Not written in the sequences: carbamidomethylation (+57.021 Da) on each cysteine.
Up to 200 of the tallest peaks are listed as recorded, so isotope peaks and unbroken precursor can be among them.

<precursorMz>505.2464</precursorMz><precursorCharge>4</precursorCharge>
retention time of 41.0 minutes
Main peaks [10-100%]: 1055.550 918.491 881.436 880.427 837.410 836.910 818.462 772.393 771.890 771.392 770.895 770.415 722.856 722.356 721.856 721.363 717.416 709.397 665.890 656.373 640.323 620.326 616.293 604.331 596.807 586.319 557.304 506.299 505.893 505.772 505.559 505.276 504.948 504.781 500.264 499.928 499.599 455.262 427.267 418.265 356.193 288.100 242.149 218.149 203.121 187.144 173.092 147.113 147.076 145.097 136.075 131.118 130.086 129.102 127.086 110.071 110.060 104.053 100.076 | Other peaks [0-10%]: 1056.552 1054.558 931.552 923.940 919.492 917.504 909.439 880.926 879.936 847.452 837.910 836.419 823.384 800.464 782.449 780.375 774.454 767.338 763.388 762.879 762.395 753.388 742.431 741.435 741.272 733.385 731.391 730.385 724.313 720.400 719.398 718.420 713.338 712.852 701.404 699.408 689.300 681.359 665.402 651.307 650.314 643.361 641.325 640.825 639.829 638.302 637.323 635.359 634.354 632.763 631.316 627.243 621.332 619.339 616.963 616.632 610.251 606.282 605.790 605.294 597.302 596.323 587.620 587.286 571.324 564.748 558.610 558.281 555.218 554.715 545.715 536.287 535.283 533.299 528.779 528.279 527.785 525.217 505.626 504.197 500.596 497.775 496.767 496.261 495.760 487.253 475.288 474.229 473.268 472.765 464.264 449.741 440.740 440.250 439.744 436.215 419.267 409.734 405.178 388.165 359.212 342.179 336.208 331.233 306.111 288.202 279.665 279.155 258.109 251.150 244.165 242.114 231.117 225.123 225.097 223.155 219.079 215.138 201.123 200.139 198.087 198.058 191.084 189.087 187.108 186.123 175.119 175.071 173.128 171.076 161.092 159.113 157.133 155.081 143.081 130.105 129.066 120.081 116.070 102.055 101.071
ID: ATSSMVYSHHAQVSNSIAK, 99%
PTMs: none
Formula: C85H136N26O29S
Calculated mass: 2016.9687 Da
Matched intensity: 21%
Bonds covered: 13 of 18
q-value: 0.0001
Neutral mass: 2016.956 Da
Order not shown by the fragments: A1-T2, S8-H9, A11-V13, S14-N15
Ions assigned: 101.071 [imm. Q], 104.053 [imm. M], 110.071 [imm. H], 129.102 [y1-H2O], 130.086 [y1-NH3], 130.105 [y1-H2O iso1], 136.075 [imm. Y], 145.097 [a2], 147.113 [y1], 155.081 [b2-H2O], 173.092 [b2], 200.139 [y2-H2O], 201.123 [y2-NH3], 218.149 [y2], 242.114 [b3-H2O], 288.100 [int(SSM-H2O)], 306.111 [int(SSM)], 331.233 [y3], 405.178 [int(SSMV)], 418.265 [y4], 419.267 [y4 iso1], 525.217 [int(YSHH)], 527.785 [y10^2], 619.339 [y6], 631.316 [y12-NH3^2], 639.829 [y12^2], 712.852 [y13-NH3^2], 721.363 [y13^2], 770.895 [y14^2], 836.419 [y15^2], 879.936 [y16^2], 917.504 [y9], 1054.558 [y10]

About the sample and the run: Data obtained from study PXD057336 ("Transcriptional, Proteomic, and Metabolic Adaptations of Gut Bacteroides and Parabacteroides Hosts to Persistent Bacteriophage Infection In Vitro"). For digestion, trypsin was used. Tandem mass spectra were obtained on Orbitrap Exploris 480 by means of HCD fragmentation.